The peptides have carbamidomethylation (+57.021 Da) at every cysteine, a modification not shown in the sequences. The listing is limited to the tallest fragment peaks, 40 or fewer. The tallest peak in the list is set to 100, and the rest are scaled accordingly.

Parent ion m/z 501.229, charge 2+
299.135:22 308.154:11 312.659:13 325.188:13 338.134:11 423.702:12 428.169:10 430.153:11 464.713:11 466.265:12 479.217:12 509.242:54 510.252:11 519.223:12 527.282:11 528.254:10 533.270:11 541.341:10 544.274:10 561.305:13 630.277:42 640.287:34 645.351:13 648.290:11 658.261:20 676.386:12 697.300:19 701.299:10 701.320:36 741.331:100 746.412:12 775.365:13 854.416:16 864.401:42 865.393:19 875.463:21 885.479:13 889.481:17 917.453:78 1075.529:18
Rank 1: M[Oxidation]ITMYGNR
Posterior probability: 0.98
Could also be: none found
PTMs: oxidation on M1; Molecular formula: C41H68N12O13S2; Monoisotopic mass: 1000.4470 Da; Intensity explained: 25%; Bond coverage: 4 of 7; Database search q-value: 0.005; Source protein: Exportin-7 (XPO7, Q9UIA9); Observed mass: 1000.443 Da
What each peak is: 741.33 (y6), 509.24 (y4), 640.29 (y5), 854.42 (y7)

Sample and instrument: Organism(s): Homo sapiens. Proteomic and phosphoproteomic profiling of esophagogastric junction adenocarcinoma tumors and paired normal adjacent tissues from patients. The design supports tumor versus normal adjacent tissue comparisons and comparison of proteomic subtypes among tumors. Experimental condition: material: esophagogastric junction tissue. Protease: trypsin. The peptides were measured on autoflex.